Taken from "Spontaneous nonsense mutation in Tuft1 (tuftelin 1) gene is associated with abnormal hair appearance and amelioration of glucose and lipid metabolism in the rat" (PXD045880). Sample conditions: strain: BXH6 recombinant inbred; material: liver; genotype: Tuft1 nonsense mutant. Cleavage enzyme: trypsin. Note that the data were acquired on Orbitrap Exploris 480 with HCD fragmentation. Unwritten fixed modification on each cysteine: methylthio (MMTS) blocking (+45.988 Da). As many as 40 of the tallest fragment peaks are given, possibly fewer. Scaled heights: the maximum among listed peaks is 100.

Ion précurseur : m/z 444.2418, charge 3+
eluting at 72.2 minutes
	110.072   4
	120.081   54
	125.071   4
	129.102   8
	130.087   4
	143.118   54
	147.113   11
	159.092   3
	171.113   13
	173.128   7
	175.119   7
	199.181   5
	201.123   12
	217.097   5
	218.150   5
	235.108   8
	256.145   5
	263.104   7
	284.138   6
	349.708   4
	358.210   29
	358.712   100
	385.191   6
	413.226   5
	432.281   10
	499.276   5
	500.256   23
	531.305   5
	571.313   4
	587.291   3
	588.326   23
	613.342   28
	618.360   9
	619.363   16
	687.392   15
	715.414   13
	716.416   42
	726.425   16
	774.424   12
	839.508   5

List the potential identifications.
FDAGTLLLSTHR
How sure: firm, 99%

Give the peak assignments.
y1: 175.12
y3: 413.23
y4: 500.26
y5: 613.34
y6: 726.43
y7: 839.51
b2: 263.10
a2: 235.11
imm. H: 110.07
imm. F: 120.08

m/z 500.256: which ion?
The ion y4 accounts for m/z 500.256: the last 4 residues (STHR), charge 1+.

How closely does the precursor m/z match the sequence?
m/z calculated: 444.2420. Resulting error: -0.4 ppm.

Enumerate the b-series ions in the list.
b2.